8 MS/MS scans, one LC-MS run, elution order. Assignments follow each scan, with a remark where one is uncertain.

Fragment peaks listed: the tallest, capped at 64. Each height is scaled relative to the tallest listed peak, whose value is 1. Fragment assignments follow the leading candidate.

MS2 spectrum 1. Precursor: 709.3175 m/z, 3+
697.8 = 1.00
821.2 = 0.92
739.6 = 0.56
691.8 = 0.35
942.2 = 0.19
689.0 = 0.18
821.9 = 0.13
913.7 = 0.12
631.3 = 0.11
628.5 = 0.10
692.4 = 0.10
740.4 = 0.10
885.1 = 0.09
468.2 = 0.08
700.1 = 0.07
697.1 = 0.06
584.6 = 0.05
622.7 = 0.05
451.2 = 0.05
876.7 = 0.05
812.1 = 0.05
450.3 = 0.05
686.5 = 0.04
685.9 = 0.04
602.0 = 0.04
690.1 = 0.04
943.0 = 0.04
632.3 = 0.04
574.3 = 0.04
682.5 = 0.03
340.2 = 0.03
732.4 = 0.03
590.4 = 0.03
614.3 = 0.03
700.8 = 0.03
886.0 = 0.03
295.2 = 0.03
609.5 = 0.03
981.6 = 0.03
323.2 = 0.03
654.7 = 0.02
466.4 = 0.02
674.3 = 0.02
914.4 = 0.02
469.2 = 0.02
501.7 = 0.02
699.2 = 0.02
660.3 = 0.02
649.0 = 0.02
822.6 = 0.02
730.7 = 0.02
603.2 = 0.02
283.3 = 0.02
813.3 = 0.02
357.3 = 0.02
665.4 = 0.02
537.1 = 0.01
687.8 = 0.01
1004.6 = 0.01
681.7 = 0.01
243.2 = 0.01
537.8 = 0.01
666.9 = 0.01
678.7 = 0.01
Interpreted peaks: 574.3 is y5, 323.2 is y6^2 +A, 466.4 is y9^2 +TQG, 602.0 is y12^2 +EAA, 689.0 is y13^2 +C(+71.04), 739.6 is y14^2 +T, 821.2 is y15^2 +Y, 885.1 is y16^2 +Q, 913.7 is y17^2 +G, 942.2 is y18^2 +G, 340.2 is b4-H2O, 468.2 is b5-H2O, 631.3 is b6-H2O, 628.5 is y18^3 or y6-NH3, 469.2 is b5-H2O iso1
Ranked matches:
1) ENGGQYTC(+71.04)EAATQGAPSDKK, fairly high
Monoisotopic mass: 2124.9382 Da | Explained intensity: 46% | Bonds covered: 10 of 19 | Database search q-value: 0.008

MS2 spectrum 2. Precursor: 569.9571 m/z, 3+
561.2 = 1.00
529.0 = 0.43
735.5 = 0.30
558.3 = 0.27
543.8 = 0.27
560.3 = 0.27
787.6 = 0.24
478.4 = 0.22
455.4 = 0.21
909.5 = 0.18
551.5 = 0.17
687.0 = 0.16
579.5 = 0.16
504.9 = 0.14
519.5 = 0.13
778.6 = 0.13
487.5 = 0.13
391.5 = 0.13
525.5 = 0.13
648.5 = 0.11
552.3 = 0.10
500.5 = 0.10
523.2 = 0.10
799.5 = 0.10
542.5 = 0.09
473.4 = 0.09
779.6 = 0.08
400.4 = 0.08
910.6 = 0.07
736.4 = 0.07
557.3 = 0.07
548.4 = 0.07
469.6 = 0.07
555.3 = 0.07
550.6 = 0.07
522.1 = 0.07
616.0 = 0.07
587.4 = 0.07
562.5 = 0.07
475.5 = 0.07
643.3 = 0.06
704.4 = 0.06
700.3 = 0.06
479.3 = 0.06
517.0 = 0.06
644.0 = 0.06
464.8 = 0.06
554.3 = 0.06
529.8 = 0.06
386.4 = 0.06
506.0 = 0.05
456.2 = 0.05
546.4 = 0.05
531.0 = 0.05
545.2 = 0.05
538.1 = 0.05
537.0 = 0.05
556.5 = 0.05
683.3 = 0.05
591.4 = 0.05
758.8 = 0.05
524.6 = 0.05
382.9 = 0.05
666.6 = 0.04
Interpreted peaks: 591.4 is y5, 648.5 is y6 +G, 735.5 is y7 +S, 909.5 is y8 +C(+71.04), 455.4 is y8^2, 504.9 is y9^2 +V, 700.3 is b6, 799.5 is b7 +V, 487.5 is b8^2 +C(+71.04), 391.5 is b7-H2O^2, 478.4 is y4 or b8-H2O^2, 736.4 is y7 iso1, 910.6 is y8 iso1
Ranked matches:
1) LKDQTNVC(+71.04)SGLTTEK, fairly high
Monoisotopic mass: 1706.8509 Da | Explained intensity: 23% | Bonds covered: 5 of 14 | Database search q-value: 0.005

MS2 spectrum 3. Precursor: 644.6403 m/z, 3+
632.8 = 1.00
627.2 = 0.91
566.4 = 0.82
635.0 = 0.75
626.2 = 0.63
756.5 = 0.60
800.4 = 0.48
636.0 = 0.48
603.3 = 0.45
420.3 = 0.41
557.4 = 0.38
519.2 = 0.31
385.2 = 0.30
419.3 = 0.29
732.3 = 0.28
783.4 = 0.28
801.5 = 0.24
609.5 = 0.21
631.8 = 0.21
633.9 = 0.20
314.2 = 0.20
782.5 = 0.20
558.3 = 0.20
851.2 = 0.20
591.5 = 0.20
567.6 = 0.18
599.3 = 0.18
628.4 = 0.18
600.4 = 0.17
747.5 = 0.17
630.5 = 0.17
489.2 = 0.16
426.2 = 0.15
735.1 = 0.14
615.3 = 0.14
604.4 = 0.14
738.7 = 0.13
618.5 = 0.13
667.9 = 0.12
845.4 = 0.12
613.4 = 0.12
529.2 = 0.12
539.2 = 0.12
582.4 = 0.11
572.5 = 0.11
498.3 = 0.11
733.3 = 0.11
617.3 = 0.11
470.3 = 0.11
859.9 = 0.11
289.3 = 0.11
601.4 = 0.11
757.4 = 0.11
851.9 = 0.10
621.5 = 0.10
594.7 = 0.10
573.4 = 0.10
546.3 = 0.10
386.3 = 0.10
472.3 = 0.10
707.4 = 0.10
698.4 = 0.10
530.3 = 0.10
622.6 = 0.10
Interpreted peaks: 289.3 is y2 +NR, 420.3 is y3 +M, 519.2 is y4 +V, 566.4 is y10^2, 630.5 is y12^2 +GA, 859.9 is y18^2, 615.3 is b7, 800.4 is b10 +GGA, 599.3 is b14^2, 756.5 is b17^2 +SQV, 801.5 is b10 iso1
Ranked matches:
1) VLNSGGSGGAPADNSQVMNR isolated at M+1, fairly high
Monoisotopic mass: 1929.8963 Da | Explained intensity: 24% | Bonds covered: 8 of 19 | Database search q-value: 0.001

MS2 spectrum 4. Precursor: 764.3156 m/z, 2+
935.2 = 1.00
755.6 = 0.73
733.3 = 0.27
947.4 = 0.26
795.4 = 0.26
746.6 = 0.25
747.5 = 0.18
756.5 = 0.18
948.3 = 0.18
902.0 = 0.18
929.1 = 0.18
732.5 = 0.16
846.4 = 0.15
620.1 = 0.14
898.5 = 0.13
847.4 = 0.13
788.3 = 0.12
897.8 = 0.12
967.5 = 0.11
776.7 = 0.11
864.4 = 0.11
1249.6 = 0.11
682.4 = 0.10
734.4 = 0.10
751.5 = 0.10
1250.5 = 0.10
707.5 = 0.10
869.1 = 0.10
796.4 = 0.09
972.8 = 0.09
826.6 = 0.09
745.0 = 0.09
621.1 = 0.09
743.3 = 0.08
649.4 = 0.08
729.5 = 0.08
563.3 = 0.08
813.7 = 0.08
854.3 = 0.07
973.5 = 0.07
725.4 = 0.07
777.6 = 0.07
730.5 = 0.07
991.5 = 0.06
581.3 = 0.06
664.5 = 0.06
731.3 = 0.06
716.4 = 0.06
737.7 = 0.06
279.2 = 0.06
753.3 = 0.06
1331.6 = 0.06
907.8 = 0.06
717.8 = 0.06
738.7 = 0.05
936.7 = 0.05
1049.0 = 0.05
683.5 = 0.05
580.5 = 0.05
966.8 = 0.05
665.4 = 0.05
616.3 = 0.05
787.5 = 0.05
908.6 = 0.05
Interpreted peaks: 279.2 is y2 +PY, 581.3 is y5 +SNT, 682.4 is y6 +T, 795.4 is y7 +L, 733.3 is b6, 846.4 is b7 +L, 947.4 is b8 +T, 1249.6 is b11 +SNT, 563.3 is y5-H2O, 664.5 is y6-H2O, 755.6 is precursor-H2O^2, 683.5 is y6 iso1, 734.4 is b6 iso1, 796.4 is y7 iso1, 948.3 is b8 iso1, 1250.5 is b11 iso1
Ranked matches:
1) C(+57.02)EDQAELTSNTPY, low

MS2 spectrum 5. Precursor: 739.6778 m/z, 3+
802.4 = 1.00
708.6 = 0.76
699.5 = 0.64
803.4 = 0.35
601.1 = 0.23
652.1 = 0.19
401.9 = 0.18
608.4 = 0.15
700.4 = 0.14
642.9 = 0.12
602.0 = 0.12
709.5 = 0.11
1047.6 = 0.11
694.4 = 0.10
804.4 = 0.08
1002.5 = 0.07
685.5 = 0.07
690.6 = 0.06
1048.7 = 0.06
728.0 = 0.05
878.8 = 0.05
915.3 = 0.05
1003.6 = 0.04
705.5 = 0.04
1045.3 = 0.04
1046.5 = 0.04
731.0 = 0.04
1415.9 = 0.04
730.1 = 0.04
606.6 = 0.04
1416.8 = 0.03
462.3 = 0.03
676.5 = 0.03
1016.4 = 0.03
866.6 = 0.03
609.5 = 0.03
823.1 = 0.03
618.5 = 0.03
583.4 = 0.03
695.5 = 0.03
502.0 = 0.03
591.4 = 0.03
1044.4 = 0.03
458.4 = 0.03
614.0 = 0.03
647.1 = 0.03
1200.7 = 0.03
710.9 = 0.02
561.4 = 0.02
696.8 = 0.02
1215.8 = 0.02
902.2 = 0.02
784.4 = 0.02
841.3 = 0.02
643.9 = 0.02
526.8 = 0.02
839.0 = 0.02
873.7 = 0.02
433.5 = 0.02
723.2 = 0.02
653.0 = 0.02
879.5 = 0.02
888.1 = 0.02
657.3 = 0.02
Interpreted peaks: 462.3 is y4, 591.4 is y5 +E, 705.5 is y6 +N, 802.4 is y7 +P, 401.9 is y7^2, 915.3 is y8 +I, 1002.5 is y9 +S, 502.0 is y9^2, 583.4 is y10^2 +Y, 676.5 is y11^2 +W, 866.6 is b8, 526.8 is b9^2 +W, 1215.8 is b10 +Y, 608.4 is b10^2, 652.1 is b11^2 +S, 1415.9 is b12 +I, 708.6 is b12^2, 784.4 is y7-H2O, 642.9 is b11-H2O^2, 699.5 is b12-H2O^2, 803.4 is y7 iso1, 1003.6 is y9 iso1, 1416.8 is b12 iso1
Ranked matches:
1) GEPRPTVEWYSIPNEN(+0.98)GDR, fairly high
Monoisotopic mass: 2216.0134 Da | Explained intensity: 67% | Bonds covered: 8 of 18 | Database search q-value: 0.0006

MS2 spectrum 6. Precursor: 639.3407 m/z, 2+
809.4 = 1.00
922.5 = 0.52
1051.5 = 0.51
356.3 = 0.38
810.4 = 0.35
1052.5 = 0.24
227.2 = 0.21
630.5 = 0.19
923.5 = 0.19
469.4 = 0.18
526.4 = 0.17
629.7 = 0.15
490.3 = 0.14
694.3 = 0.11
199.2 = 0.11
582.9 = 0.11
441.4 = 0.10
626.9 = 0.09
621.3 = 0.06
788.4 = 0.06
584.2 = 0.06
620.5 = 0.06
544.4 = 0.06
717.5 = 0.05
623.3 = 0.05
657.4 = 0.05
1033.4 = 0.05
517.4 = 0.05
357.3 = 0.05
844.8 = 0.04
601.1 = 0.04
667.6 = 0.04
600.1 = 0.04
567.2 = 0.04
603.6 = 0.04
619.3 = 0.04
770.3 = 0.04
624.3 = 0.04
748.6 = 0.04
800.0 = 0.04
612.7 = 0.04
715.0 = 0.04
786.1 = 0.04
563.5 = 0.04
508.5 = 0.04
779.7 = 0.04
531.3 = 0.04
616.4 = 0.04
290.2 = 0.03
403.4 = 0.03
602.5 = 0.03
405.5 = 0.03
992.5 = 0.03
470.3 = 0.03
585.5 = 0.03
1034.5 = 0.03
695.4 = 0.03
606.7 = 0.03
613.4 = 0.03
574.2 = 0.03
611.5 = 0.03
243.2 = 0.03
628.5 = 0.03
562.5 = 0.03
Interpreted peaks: 290.2 is y2 +DR, 403.4 is y3 +L, 490.3 is y4 +S, 694.3 is y6 +GF, 809.4 is y7 +N(+0.98), 922.5 is y8 +I, 1051.5 is y9 +E, 526.4 is y9^2, 582.9 is y10^2 +L, 227.2 is b2 +IL, 356.3 is b3 +E, 469.4 is b4 +I, 788.4 is b7 +N(+0.98)GF, 619.3 is y5-H2O, 1033.4 is y9-H2O, 623.3 is b6-H2O, 199.2 is a2, 441.4 is a4, 630.5 is precursor-H2O^2, 357.3 is b3 iso1, 470.3 is b4 iso1, 695.4 is y6 iso1, 810.4 is y7 iso1, 923.5 is y8 iso1, 1052.5 is y9 iso1
Ranked matches:
1) ILEIN(+0.98)GFSLDR, high
Monoisotopic mass: 1276.6663 Da | Explained intensity: 74% | Bonds covered: 8 of 10 | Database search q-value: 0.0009

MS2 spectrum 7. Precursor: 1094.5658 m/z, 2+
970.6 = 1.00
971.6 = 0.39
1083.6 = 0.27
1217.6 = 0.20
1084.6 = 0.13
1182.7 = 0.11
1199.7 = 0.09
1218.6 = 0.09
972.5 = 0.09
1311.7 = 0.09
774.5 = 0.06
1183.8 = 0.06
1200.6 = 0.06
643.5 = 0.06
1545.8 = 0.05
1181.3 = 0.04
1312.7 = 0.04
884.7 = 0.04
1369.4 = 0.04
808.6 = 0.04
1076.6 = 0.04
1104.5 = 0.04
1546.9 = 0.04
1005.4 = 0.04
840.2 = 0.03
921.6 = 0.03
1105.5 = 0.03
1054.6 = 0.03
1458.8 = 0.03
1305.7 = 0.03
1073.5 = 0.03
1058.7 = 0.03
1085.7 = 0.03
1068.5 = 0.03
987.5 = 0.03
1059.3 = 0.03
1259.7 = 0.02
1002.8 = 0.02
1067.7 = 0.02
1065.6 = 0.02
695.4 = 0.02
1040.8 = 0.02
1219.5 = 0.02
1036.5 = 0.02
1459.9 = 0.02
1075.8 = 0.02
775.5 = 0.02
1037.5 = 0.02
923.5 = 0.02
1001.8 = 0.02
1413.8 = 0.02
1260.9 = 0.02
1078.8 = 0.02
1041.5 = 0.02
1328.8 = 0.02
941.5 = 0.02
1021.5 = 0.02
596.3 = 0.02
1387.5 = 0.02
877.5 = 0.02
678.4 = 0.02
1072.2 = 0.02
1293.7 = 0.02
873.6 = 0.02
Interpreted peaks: 643.5 is y6, 774.5 is y7 +M, 873.6 is y8 +V, 970.6 is y9 +P, 1083.6 is y10 +I, 1182.7 is y11 +V, 1311.7 is y12 +E, 1458.8 is y13 +F, 1545.8 is y14 +S, 1005.4 is b8, 1104.5 is b9 +V, 1217.6 is b10 +I, 1413.8 is b12 +PV, 1293.7 is y12-H2O, 987.5 is b8-H2O, 1199.7 is b10-H2O, 775.5 is y7 iso1, 971.6 is y9 iso1, 1084.6 is y10 iso1, 1105.5 is b9 iso1, 1183.8 is y11 iso1, 1200.6 is b10-H2O iso1, 1218.6 is b10 iso1, 1312.7 is y12 iso1, 1459.9 is y13 iso1, 1546.9 is y14 iso1
Ranked matches:
1) LYDSYSFEVIPVMGQVLAR isolated at M+1, high
Monoisotopic mass: 2186.1082 Da | Explained intensity: 75% | Bonds covered: 9 of 18 | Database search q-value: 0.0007

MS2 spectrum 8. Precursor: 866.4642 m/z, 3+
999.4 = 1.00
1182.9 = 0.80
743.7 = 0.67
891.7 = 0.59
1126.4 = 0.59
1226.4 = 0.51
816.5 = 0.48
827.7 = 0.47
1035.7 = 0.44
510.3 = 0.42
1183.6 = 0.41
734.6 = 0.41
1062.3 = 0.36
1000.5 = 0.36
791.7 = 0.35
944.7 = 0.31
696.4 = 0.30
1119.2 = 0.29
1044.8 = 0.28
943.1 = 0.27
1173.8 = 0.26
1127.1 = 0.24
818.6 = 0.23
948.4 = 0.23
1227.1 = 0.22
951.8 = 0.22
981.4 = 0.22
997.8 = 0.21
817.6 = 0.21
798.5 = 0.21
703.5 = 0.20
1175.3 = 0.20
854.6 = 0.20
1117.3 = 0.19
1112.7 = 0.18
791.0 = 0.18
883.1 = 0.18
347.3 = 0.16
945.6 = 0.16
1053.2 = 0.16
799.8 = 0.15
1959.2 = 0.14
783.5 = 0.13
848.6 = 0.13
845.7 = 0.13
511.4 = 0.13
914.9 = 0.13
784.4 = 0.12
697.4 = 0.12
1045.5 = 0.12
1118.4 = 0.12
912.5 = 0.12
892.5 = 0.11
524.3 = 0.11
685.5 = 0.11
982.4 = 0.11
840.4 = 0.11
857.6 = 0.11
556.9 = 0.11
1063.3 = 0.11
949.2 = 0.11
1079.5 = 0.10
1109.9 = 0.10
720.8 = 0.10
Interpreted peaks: 347.3 is y3 +LSK, 510.3 is y4 +Y, 696.4 is y6 +SV, 999.4 is y8 +EC(+71.04), 1112.7 is y9 +L, 556.9 is y9^2, 827.7 is y14^2, 891.7 is y15^2 +K, 948.4 is y16^2 +L, 997.8 is y17^2 +V, 1062.3 is y18^2 +E, 1175.3 is y20^2 +IL, 703.5 is b6, 816.5 is b7 +L, 944.7 is b8 +K, 743.7 is b13^2, 799.8 is b14^2 +L, 951.8 is b16^2 +EC(+71.04), 1044.8 is b18^2 +SV, 1126.4 is b19^2 +Y, 1182.9 is b20^2 +L, 1226.4 is b21^2 +S, 818.6 is y14-H2O^2, 1053.2 is y18-H2O^2, 685.5 is b6-H2O, 798.5 is b7-H2O, 734.6 is b13-H2O^2, 791.0 is b14-H2O^2, 1035.7 is b18-H2O^2, 1117.3 is b19-H2O^2, 1173.8 is b20-H2O^2, 511.4 is y4 iso1, 697.4 is y6 iso1, 817.6 is b7 iso1, 945.6 is b8 iso1, 1000.5 is y8 iso1
Ranked matches:
1) TFILEVLKPVEDTLEC(+71.04)SVYLSK, medium

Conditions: The sample material stems from Magallana gigas. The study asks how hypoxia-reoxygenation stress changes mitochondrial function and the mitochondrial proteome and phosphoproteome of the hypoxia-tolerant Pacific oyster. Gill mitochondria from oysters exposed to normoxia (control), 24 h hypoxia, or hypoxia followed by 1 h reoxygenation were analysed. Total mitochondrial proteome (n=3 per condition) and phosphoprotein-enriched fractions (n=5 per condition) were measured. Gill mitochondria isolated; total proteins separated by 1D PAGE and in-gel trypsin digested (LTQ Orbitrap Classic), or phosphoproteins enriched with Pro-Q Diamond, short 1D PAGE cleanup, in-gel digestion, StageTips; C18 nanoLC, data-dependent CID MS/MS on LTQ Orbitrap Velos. Recorded for this sample: material: gill mitochondria; extract: phosphoprotein-enriched mitochondrial proteins. Peptides were generated by digestion with trypsin. Fragmented using CID. Fragment tolerance: 0.5 m/z.